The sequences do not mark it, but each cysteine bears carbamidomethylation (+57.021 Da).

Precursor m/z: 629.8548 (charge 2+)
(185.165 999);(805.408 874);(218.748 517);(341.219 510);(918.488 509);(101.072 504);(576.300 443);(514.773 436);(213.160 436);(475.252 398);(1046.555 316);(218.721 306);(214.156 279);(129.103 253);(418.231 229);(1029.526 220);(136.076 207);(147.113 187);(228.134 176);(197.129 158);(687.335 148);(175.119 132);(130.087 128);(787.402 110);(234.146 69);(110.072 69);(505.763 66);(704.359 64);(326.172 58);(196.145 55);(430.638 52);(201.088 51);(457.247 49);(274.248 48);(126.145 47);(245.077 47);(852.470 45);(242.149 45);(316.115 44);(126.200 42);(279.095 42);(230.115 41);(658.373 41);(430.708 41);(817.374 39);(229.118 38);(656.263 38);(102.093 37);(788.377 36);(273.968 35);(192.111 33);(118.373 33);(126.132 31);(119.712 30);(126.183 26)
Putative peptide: LVQITQTGPSSK (0.99)
Formula: C54H95N15O19
Calculated monoisotopic mass: 1257.6929 Da
Mass error: +1.7 ppm
Matched intensity: 75%
Bond coverage: 9 of 11
Residues the ladder does not order: L1-V2, P9-S10
Annotated peaks: a(2) (185.165), y(8) (805.408), b(3) (341.219), y(9) (918.488), Imm-Q (101.072), y(6) (576.300), y(10)-18^2 (514.773), b(2) (213.160), y(5) (475.252), y(10) (1046.555), int(QI-28) (214.156), y(1)-18 (129.103), y(4) (418.231), y(10)-17 (1029.526), y(1) (147.113), int(VQ) (228.134), y(7)-17 (687.335), y(1)-17 (130.087), y(8)-18 (787.402), y(2) (234.146), y(7) (704.359), int(QI) (242.149), int(TQ) (230.115), y(8)-17 (788.377)

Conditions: Origin (species): Drosophila melanogaster. Sample conditions: material: flight muscle. Cleaved with trypsin. Instrument = Q Exactive HF; fragmentation = HCD.